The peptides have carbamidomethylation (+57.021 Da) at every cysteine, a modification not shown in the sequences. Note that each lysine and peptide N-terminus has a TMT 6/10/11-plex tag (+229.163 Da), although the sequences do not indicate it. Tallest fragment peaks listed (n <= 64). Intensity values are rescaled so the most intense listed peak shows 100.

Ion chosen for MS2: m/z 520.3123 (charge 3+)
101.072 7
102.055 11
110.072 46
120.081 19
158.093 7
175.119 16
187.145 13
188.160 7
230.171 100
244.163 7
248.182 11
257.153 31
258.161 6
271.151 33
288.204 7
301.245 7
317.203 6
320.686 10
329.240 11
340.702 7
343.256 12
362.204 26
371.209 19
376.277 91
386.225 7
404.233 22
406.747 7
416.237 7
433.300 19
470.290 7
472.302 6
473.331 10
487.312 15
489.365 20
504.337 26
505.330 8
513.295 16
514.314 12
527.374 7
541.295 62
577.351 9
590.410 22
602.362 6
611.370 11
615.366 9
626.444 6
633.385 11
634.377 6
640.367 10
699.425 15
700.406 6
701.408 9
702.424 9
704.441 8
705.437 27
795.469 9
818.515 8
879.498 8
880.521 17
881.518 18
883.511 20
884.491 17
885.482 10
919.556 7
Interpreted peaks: imm(H) (110.072); cleaved tag (230.171); b3 2+ (271.151); b1 (317.203); b4 2+ (320.686); b5-H2O 2+ (362.204); b5 2+ (371.209); y1 (376.277); b2-H2O (386.225); b2 (404.233); y2 (489.365); a3 (513.295); p-H2O 3+ (514.314); b3 (541.295); y3 (590.410); b4 (640.367); y4 (705.437); y5 (818.515)
Best hit: SSHVTIDTLK
Assignment confidence: 99%
Modifications: only the fixed ones
Elemental formula: C63[13C]8H121N15[15N]2O21
Theoretical neutral mass: 1557.9132 Da
Mass error: +1.2 ppm
Share of listed intensity explained: 52%
Cleavages seen: 9 of 9
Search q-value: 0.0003
Protein match: Melanotransferrin (MELTF, P08582)
Location: 116-125
Order taken from the database: none

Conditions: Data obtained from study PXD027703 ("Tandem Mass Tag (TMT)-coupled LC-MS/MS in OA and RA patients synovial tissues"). In terms of species, the sample is from Homo sapiens. The digestion used trypsin. Peptides were fragmented with HCD and the spectra were recorded on Q Exactive.